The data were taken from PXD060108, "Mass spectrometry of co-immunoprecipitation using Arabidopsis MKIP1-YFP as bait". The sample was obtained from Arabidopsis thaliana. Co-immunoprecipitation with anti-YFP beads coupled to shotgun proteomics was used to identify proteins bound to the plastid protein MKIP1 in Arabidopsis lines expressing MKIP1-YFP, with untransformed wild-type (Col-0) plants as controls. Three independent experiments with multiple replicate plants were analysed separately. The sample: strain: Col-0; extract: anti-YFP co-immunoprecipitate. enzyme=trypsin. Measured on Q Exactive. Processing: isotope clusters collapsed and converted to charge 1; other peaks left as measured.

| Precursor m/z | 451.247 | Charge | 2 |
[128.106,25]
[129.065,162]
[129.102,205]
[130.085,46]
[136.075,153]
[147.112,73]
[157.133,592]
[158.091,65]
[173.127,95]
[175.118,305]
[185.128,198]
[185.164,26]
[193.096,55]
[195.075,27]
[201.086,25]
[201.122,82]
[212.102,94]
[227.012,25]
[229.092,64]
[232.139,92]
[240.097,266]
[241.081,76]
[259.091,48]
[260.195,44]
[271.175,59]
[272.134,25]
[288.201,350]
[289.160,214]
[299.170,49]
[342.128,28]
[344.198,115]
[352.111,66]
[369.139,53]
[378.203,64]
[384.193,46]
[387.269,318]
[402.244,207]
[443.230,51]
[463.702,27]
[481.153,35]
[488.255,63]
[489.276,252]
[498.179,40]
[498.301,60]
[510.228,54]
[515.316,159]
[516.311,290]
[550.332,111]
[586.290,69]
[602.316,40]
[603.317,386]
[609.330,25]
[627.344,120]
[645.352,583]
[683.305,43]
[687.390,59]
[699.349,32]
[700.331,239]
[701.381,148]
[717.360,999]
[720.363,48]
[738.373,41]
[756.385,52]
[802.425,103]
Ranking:
  ALNNSLGGR: 0.99
Modified residues: none
Calculated mass: 900.4777 Da
Matched intensity: 47%
Backbone bonds with an ion: 7 of 8
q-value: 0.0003
Observed mass: 900.479 Da
Order not fixed by the main ion series: A1-L2
Marked peaks:
ion	m/z
a2+	157.133
y1-NH3+	158.091
internal SL-CO	173.127
y1+	175.118
b2+	185.128
internal SL	201.122
internal NN	229.092
y2+	232.139
a3+	271.175
y3-NH3+	272.134
y3+	289.160
b3+	299.170
y4+	402.244
y5+	489.276
y6-NH3+	586.290
y6+	603.317
y7-H2O+	699.349
y7-NH3+	700.331
y7+	717.360